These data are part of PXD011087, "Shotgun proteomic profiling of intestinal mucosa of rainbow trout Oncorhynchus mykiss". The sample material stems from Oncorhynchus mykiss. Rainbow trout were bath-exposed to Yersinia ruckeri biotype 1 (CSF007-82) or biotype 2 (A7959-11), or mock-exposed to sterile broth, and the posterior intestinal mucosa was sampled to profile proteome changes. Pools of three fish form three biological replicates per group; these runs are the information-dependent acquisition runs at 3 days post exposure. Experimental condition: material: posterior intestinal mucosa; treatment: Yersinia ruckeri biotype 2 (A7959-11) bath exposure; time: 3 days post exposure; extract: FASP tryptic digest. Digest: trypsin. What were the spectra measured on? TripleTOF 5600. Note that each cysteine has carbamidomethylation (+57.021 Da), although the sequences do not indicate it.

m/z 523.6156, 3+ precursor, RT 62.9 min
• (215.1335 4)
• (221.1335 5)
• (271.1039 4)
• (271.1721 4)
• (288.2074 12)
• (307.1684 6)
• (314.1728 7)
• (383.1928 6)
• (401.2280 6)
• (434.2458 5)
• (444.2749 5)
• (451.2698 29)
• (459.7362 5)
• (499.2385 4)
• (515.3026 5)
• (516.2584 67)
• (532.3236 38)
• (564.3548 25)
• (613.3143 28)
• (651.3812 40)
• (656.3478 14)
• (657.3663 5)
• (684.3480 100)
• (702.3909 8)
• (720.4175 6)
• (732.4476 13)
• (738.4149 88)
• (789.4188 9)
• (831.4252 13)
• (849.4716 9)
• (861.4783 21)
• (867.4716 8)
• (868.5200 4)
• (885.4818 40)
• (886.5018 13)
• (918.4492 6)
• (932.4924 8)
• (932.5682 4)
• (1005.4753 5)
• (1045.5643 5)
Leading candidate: RIMDPAFSSLYLR [almost certain]
Mods: none
Chemical formula: C71H113N19O19S
Matched intensity: 72%
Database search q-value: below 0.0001
Precursor neutral mass: 1567.825 Da
Order taken from the database: R1-M3, L12-R13
Peak annotations: 271.1721 [y2-NH3]; 288.2074 [y2]; 401.2280 [b3]; 434.2458 [y3-NH3]; 451.2698 [y3]; 459.7362 [b8++]; 499.2385 [b4-NH3]; 516.2584 [b4]; 564.3548 [y4]; 613.3143 [b5]; 651.3812 [y5]; 684.3480 [b6]; 720.4175 [y6-H2O]; 738.4149 [y6]; 831.4252 [b7]; 867.4716 [y7-H2O]; 885.4818 [y7]; 918.4492 [b8]; 1005.4753 [b9]